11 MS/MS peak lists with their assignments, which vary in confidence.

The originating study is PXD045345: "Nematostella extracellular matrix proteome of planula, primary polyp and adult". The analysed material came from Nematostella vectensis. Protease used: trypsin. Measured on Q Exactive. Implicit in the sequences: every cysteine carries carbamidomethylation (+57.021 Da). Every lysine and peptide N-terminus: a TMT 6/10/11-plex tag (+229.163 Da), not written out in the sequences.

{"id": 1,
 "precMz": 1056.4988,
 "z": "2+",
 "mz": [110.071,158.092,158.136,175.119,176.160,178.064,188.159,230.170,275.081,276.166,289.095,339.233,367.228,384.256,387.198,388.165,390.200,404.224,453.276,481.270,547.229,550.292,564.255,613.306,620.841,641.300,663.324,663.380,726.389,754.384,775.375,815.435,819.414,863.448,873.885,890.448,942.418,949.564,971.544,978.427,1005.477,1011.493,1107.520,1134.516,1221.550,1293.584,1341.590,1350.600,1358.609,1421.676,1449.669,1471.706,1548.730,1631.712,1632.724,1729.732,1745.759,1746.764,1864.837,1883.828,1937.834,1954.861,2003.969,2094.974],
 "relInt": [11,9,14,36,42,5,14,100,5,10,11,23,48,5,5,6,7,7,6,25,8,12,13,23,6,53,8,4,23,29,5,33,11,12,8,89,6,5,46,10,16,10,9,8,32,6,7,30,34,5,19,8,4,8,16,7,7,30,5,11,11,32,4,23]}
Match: HNCIHSEDAGVVCQTR (0.99)
Backbone bonds with an ion: 15 of 15
Order not shown by the fragments: none
Peaks accounted for: 110.071 -> imm. H; 158.092 -> y1-NH3; 175.119 -> y1; 230.170 -> tag ion; 275.081 -> int(NC); 276.166 -> y2; 289.095 -> int(CQ); 339.233 -> a1; 367.228 -> b1; 387.198 -> y3-NH3; 388.165 -> int(NCI); 404.224 -> y3; 453.276 -> a2; 481.270 -> b2; 547.229 -> y4-NH3; 564.255 -> y4; 613.306 -> a3; 641.300 -> b3; 663.324 -> y5; 726.389 -> a4; 754.384 -> b4; 819.414 -> y7; 890.448 -> y8; 1005.477 -> y9; 1107.520 -> b7; 1134.516 -> y10; 1221.550 -> y11; 1293.584 -> b9; 1341.590 -> y12-NH3; 1350.600 -> b10; 1358.609 -> y12; 1421.676 -> a11; 1449.669 -> b11; 1471.706 -> y13; 1548.730 -> b12; 1631.712 -> y14; 1745.759 -> y15

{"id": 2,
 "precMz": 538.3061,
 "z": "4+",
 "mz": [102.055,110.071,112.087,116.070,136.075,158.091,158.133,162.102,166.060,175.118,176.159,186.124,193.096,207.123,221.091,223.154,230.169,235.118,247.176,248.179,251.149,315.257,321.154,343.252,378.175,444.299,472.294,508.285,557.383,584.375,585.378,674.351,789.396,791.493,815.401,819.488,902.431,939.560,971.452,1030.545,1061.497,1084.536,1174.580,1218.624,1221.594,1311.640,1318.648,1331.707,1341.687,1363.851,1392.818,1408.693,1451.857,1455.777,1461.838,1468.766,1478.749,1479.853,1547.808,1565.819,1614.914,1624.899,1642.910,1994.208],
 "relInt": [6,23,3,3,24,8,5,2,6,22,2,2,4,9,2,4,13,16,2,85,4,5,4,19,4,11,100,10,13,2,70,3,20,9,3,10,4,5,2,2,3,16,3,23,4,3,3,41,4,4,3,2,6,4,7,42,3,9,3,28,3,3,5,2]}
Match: unassigned

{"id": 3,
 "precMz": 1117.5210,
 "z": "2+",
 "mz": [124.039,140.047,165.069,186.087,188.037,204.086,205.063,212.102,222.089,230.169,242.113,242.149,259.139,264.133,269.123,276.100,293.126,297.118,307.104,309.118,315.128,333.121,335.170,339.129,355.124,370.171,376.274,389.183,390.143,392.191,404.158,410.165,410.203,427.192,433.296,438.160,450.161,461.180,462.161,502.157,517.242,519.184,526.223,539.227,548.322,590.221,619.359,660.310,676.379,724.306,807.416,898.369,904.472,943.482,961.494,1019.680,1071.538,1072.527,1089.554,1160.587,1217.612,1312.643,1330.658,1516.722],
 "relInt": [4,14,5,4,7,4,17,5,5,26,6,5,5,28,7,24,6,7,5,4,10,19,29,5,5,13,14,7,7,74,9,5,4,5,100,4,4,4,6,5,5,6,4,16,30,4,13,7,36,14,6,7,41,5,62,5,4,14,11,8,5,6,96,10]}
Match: no peptide assigned

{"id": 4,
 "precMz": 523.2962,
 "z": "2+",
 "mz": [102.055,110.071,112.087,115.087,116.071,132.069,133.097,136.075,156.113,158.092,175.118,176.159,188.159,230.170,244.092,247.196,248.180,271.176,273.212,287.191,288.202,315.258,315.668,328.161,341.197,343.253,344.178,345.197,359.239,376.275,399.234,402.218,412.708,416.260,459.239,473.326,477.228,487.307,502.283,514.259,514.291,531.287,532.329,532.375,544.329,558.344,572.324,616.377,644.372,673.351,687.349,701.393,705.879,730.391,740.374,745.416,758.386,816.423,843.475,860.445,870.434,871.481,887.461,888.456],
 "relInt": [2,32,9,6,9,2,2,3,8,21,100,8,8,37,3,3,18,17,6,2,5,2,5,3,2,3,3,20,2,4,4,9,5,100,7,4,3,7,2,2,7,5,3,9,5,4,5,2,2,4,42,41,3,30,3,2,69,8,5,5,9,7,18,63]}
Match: DGLDGAIR (0.99)
Backbone bonds with an ion: 7 of 7
Order not shown by the fragments: none
Peaks accounted for: 112.087 -> imm. R-NH3; 158.092 -> y1-NH3; 175.118 -> y1; 230.170 -> tag ion; 244.092 -> int(DGA); 271.176 -> y2-NH3; 288.202 -> y2; 345.197 -> b1; 359.239 -> y3; 399.234 -> y4-NH3; 402.218 -> b2; 416.260 -> y4; 487.307 -> a3; 514.259 -> y5-NH3; 514.291 -> parent-H2O²⁺; 531.287 -> y5; 644.372 -> y6; 687.349 -> b5; 701.393 -> y7; 730.391 -> a6; 740.374 -> b6-H2O; 758.386 -> b6

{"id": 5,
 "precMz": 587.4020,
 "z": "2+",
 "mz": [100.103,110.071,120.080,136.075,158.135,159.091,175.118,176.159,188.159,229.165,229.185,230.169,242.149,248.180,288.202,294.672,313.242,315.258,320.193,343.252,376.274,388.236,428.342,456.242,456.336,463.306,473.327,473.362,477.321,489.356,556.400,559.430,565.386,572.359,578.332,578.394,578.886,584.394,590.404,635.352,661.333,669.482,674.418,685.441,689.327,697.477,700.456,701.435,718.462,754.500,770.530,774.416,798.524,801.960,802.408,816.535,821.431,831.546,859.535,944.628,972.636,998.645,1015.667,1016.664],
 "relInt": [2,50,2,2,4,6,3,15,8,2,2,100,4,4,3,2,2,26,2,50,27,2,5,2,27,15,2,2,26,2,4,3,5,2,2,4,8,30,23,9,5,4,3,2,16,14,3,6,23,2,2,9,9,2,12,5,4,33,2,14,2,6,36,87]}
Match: LAGTILK (0.20); or LAASLLK (0.15); or none of these (0.65)
Peaks accounted for, assuming the first: 230.169 -> tag ion; 315.258 -> a1; 343.252 -> b1; 376.274 -> y1; 489.356 -> y2; 572.359 -> b4; 578.394 -> parent-H2O²⁺; 578.886 -> parent-NH3²⁺; 685.441 -> b5; 770.530 -> a6; 798.524 -> b6; 831.546 -> y6

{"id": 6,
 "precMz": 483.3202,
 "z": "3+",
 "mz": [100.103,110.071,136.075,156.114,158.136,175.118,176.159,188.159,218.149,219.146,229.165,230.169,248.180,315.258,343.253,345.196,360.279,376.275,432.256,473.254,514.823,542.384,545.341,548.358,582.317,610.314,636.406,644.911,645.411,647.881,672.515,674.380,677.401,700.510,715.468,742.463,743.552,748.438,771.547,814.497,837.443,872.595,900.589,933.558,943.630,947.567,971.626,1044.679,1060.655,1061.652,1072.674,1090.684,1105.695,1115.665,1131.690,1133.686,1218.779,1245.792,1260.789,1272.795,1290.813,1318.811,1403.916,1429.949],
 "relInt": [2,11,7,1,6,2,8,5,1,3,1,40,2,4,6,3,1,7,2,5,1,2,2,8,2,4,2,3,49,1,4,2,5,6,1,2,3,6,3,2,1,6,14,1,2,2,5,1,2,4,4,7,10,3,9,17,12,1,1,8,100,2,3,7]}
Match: LKAEATK (0.95)
Backbone bonds with an ion: 6 of 6
Order not shown by the fragments: none
Peaks accounted for: 230.169 -> tag ion; 315.258 -> a1; 343.253 -> b1; 376.275 -> y1; 548.358 -> y3; 672.515 -> a2; 677.401 -> y4; 700.510 -> b2; 743.552 -> a3; 748.438 -> y5; 771.547 -> b3; 872.595 -> a4; 900.589 -> b4; 943.630 -> a5; 971.626 -> b5; 1044.679 -> a6; 1072.674 -> b6; 1105.695 -> y6

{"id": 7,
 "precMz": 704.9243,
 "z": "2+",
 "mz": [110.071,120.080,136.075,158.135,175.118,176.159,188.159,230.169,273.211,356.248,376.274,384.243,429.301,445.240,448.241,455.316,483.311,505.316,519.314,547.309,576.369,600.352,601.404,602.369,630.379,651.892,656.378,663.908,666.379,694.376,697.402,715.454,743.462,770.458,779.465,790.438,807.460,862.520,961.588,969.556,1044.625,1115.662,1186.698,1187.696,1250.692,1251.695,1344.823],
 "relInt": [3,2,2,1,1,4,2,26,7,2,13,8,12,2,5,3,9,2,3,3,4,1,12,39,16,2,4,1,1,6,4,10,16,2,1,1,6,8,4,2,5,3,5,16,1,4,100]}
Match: unknown

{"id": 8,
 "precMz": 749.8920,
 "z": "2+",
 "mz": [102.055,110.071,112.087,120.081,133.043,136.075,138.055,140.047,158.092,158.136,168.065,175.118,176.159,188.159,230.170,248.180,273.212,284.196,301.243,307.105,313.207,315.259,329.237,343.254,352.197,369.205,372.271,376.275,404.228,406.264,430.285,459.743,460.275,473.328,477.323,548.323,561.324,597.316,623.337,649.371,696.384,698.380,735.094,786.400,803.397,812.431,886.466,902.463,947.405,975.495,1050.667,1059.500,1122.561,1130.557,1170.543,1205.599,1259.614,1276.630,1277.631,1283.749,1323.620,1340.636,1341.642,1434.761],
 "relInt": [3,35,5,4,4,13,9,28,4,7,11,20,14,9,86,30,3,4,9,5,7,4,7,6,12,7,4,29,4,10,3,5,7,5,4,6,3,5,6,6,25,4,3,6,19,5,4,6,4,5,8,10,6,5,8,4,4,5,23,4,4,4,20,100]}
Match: VTEEDVPMPPR (0.80); or none of these (0.20)
Peaks accounted for: 102.055 -> imm. E; 112.087 -> imm. R-NH3; 158.092 -> y1-NH3; 175.118 -> y1; 230.170 -> tag ion; 301.243 -> a1; 329.237 -> b1; 352.197 -> y3-NH3; 430.285 -> b2; 597.316 -> y5; 696.384 -> y6; 803.397 -> b5; 902.463 -> b6; 1130.557 -> b8; 1170.543 -> y10

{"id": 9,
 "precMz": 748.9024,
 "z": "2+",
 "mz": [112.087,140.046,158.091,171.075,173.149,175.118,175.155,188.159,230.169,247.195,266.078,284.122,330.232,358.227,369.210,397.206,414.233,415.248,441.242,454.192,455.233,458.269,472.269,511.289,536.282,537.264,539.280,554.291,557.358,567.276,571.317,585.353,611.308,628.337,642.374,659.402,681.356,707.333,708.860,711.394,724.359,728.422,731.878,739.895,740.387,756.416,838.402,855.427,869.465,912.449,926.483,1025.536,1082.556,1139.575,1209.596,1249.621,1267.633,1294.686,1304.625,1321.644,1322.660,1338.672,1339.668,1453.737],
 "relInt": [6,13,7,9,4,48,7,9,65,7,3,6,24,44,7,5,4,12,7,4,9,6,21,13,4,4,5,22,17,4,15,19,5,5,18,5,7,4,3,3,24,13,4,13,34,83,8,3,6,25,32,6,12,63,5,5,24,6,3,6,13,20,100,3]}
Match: no reliable match

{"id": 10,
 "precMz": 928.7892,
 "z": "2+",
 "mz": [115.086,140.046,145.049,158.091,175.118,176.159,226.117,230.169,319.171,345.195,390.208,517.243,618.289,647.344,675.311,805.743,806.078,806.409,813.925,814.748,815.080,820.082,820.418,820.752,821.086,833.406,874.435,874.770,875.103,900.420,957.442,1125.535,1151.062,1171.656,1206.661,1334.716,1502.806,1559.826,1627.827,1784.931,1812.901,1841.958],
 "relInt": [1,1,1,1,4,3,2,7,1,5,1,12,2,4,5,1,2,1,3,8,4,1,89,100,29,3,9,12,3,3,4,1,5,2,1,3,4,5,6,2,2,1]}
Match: no peptide assigned

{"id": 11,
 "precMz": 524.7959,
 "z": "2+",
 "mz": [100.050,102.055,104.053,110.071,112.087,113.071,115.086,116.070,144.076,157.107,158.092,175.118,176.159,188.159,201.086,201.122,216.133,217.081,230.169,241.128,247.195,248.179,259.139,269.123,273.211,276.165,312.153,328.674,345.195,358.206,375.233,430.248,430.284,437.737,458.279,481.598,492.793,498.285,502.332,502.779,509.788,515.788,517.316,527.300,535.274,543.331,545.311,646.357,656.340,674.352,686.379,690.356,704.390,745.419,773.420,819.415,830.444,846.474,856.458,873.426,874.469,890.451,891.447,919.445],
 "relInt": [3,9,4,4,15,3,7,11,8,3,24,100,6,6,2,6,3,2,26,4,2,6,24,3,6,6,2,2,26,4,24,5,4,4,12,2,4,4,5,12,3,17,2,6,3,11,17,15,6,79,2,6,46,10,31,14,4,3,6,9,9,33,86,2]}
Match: DLSEVTR (0.90)
Backbone bonds with an ion: 6 of 6
Order not shown by the fragments: none
Peaks accounted for: 102.055 -> imm. E; 112.087 -> imm. R-NH3; 157.107 -> y1-H2O; 158.092 -> y1-NH3; 175.118 -> y1; 201.122 -> int(LS); 217.081 -> int(SE); 230.169 -> tag ion; 259.139 -> y2-NH3; 276.165 -> y2; 345.195 -> b1; 358.206 -> y3-NH3; 375.233 -> y3; 430.284 -> a2; 458.279 -> b2; 515.788 -> parent-H2O²⁺; 517.316 -> a3; 527.300 -> b3-H2O; 545.311 -> b3; 646.357 -> a4; 656.340 -> b4-H2O; 674.352 -> b4; 686.379 -> y6-H2O; 704.390 -> y6; 773.420 -> b5; 846.474 -> a6; 856.458 -> b6-H2O; 874.469 -> b6